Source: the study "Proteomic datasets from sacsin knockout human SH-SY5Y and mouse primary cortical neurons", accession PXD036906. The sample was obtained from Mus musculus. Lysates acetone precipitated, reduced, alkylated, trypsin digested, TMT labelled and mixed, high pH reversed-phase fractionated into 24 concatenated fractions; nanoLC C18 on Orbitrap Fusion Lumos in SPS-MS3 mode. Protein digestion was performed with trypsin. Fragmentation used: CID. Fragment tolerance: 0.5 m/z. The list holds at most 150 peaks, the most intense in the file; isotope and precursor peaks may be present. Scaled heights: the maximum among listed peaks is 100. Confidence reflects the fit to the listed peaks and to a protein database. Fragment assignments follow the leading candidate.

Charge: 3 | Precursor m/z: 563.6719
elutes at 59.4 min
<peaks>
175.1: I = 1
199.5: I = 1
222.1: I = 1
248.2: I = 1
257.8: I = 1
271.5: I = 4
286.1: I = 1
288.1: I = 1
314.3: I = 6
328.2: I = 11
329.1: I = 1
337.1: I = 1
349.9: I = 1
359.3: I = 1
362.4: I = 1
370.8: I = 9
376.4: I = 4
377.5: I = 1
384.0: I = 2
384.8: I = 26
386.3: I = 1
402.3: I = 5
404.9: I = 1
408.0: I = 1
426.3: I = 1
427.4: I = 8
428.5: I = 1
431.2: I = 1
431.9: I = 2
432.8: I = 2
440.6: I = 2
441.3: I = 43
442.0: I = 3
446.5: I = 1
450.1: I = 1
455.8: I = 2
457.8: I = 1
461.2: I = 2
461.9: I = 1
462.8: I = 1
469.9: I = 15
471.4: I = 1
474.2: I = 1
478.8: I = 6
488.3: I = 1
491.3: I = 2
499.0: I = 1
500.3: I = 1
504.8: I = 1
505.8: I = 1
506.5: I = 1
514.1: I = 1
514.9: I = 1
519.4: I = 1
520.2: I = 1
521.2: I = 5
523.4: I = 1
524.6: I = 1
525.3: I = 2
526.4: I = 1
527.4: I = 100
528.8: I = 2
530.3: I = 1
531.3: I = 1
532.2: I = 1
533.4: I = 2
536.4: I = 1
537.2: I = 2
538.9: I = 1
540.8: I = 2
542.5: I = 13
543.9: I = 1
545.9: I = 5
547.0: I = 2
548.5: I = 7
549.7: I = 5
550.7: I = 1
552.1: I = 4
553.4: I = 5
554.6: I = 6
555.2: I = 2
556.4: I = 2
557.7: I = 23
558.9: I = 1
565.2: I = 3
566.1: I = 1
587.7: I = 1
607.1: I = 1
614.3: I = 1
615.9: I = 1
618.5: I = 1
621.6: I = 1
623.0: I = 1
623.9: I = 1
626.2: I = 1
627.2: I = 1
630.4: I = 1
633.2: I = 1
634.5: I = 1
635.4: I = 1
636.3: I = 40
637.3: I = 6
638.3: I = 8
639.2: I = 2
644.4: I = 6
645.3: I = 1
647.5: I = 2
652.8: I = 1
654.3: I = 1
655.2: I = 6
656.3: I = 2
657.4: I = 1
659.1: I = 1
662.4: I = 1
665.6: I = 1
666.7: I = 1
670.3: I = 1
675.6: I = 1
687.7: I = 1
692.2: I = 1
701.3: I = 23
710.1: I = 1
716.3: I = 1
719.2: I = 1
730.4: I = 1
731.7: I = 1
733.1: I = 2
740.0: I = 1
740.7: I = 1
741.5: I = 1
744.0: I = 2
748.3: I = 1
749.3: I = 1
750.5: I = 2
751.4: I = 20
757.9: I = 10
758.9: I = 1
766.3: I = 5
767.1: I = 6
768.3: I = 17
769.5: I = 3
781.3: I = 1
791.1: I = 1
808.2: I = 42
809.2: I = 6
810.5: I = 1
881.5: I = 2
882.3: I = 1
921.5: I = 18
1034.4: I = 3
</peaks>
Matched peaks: 402.3 = y3, 636.3 = y5, 808.2 = y7, 921.5 = y8, 1034.4 = y9, 542.5 = b3, 655.2 = b4, 328.2 = b4 2+, 768.3 = b5, 384.8 = b5 2+, 881.5 = b6, 441.3 = b6 2+, 469.9 = b7 2+, 527.4 = b8 2+, 644.4 = b10 2+, 701.3 = b11 2+, 757.9 = b12 2+, 525.3 = b3-NH3, 638.3 = b4-NH3, 751.4 = y6 or b5-NH3, 557.7 = parent-H2O 3+, 526.4 = b3-NH3 M+1, 639.2 = b4-NH3 M+1, 656.3 = b4 M+1, 809.2 = y7 M+1, 882.3 = b6 M+1
Best hit: [+229.1629]-RGVLILGDAYNLR [0.99]
Modifications: a TMT 6/10/11-plex tag on the N-terminus
Molecular formula: C73[13C]4H130N21[15N]O20
Theoretical neutral mass: 1687.9936 Da
Error: +0.1 ppm
Organism: Mus musculus